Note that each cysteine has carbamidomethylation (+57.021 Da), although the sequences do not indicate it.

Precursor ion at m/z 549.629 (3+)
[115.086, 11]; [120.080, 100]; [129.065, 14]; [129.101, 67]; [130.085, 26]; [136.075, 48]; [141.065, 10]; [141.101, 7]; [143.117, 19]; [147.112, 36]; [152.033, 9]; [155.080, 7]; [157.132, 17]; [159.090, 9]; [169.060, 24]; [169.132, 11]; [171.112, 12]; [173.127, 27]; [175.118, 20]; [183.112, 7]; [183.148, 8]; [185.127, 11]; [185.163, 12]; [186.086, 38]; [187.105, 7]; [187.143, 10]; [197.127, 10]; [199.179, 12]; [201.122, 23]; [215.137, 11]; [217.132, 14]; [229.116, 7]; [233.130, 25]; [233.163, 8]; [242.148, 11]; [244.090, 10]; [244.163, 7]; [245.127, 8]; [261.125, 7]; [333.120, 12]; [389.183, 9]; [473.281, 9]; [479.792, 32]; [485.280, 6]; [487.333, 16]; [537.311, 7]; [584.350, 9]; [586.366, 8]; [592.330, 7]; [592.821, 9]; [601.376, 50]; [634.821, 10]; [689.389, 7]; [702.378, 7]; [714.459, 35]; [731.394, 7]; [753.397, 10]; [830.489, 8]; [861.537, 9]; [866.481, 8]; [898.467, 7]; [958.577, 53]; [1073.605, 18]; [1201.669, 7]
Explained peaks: 147.11 is y1 | 487.33 is y4 | 601.38 is y5 | 714.46 is y6 | 958.58 is y8 | 479.79 is y8++ | 1073.61 is y9 | 537.31 is y9++ | 1201.67 is y10 | 731.39 is y12++ | 186.09 is b2 | 333.12 is b3 | 129.10 is y1-H2O | 130.09 is y1-NH3 | 584.35 is y5-NH3 | 592.33 is y10-H2O++ | 592.82 is y10-NH3++ | 169.06 is b2-NH3 | 157.13 is int. AL-CO | 185.13 is int. AL | 217.13 is int. PF-CO | 233.13 is int. M(ox)L-CO | 242.15 is int. LQ | 244.09 is int. QD | 245.13 is int. PF | 261.13 is int. M(ox)L | 389.18 is int. QM(ox)L | 120.08 is Imm-F
ID: GQM(ox)LQDPFLNALRK - confident
Modifications: oxidation on M3
Formula: C72H119N21O21S
Calculated mass: 1645.8610 Da
Intensity explained: 62%
Bonds covered: 9 of 13
Stretches of unproven order: G1-Q2, P7-F8, A11-R13

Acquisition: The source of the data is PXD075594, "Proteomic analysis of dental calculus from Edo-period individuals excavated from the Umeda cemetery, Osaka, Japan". Sample conditions: organism: Homo sapiens; material: dental calculus (archaeological). Digestion was done with trypsin. Tandem mass spectra were obtained on Q Exactive Plus by means of HCD fragmentation.